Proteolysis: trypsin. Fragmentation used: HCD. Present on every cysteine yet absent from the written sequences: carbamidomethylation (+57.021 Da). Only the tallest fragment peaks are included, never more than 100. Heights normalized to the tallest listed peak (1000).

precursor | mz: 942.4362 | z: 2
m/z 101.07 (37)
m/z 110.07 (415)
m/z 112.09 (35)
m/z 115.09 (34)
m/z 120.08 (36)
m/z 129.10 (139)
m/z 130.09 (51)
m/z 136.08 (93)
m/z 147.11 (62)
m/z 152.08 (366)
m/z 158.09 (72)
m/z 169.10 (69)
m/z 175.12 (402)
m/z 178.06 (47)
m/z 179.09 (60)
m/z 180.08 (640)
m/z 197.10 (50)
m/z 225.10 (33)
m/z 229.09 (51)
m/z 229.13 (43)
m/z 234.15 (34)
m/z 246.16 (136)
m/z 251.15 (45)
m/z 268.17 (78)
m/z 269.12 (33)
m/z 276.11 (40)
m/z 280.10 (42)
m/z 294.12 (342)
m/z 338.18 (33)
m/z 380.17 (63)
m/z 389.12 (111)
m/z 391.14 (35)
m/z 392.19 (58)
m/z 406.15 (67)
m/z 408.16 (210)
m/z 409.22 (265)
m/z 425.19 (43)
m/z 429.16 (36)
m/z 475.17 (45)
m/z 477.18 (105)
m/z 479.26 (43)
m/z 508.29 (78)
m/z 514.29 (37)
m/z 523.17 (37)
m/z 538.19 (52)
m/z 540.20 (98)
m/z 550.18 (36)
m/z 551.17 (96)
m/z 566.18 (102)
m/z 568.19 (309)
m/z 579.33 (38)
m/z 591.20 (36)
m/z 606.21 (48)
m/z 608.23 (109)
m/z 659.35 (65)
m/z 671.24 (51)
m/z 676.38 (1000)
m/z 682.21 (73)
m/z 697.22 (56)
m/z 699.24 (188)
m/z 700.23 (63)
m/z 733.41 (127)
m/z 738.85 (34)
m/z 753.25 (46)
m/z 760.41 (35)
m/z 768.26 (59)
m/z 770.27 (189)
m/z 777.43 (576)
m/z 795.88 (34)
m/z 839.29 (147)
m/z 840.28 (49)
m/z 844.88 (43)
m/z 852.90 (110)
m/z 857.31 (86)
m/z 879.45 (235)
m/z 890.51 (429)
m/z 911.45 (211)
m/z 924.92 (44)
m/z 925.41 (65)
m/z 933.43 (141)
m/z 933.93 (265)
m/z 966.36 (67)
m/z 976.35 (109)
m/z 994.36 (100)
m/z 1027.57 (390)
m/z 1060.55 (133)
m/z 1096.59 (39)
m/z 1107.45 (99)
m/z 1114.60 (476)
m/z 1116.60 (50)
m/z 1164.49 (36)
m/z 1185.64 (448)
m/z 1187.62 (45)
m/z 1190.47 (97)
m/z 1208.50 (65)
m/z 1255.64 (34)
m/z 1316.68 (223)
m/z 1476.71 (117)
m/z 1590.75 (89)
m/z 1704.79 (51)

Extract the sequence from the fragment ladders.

Precursor m/z 942.4362 at 2+ works out to 1882.858 Da neutral mass.

Take water plus a proton (19.018) as the start and read the y series from the C-terminus:
y1 175.12: +156.10 = R
y2 246.16: +71.04 = A
y3 409.22: +163.06 = Y
y4 508.29: +99.07 = V
y5 579.33: +71.04 = A
y6 676.38: +97.05 = P
y7 777.43: +101.05 = T
y8 890.51: +113.08 = L/I
y9 1027.57: +137.06 = H
y10 1114.60: +87.03 = S
y11 1185.64: +71.04 = A
y12 1316.68: +131.04 = M
y13 1476.71: +160.03 = C(+57.02)
y14 1590.75: +114.04 = N
y15 1704.79: +114.04 = N
Intact peptide (MH+) less the final y ion: 179.08 = H with the terminal +42.01

b-ion series, N-terminus onward, starting at 1.007 (a proton):
b1 180.08: +179.07 = H with the terminal +42.01
b2 294.12: +114.04 = N
b3 408.16: +114.04 = N
b4 568.19: +160.03 = C(+57.02)
b5 699.24: +131.05 = M
b6 770.27: +71.03 = A
b7 857.31: +87.04 = S
b8 994.36: +137.05 = H
b9 1107.45: +113.09 = L/I
b10 1208.50: +101.05 = T

Peptide match (ac)-HNNCMASHLTPAVYAR; calc. mass 1882.857 Da. Telling L from I takes more than these masses.

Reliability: near certain
Ions assigned: H immonium = 110.07 | R-17 immonium = 112.09 | Y immonium = 136.08 | a1 = 152.08 | y1-17 = 158.09 | internal-PA = 169.10 | y1 = 175.12 | b1 = 180.08 | internal-SH-28 = 197.10 | internal-SH = 225.10 | internal-NN = 229.09 | y2-17 = 229.13 | y2 = 246.16 | internal-HL = 251.15 | internal-PAV = 268.17 | b2-18 = 276.11 | b2 = 294.12 | internal-SHL = 338.18 | a3 = 380.17 | internal-NNC = 389.12 | b3-17 = 391.14 | y3-17 = 392.19 | b3 = 408.16 | y3 = 409.22 | y4 = 508.29 | y9^2+ = 514.29 | a4 = 540.20 | b4-18 = 550.18 | b4-17 = 551.17 | b4 = 568.19 | y5 = 579.33 | y6-17 = 659.35 | a5 = 671.24 | y6 = 676.38 | b5-17 = 682.21 | b5 = 699.24 | y13^2+ = 738.85 | b6-17 = 753.25 | y7-17 = 760.41 | b6 = 770.27 | y7 = 777.43 | y14^2+ = 795.88 | b7-18 = 839.29 | b7-17 = 840.28 | y15^2+ = 852.90 | b7 = 857.31 | y8 = 890.51 | prec-18^2+ = 933.43 | prec-17^2+ = 933.93 | a8 = 966.36 | b8-18 = 976.35 | b8 = 994.36 | y9 = 1027.57 | y10-18 = 1096.59 | b9 = 1107.45 | y10 = 1114.60 | y11 = 1185.64 | b10 = 1208.50 | y12 = 1316.68 | y13 = 1476.71 | y14 = 1590.75 | y15 = 1704.79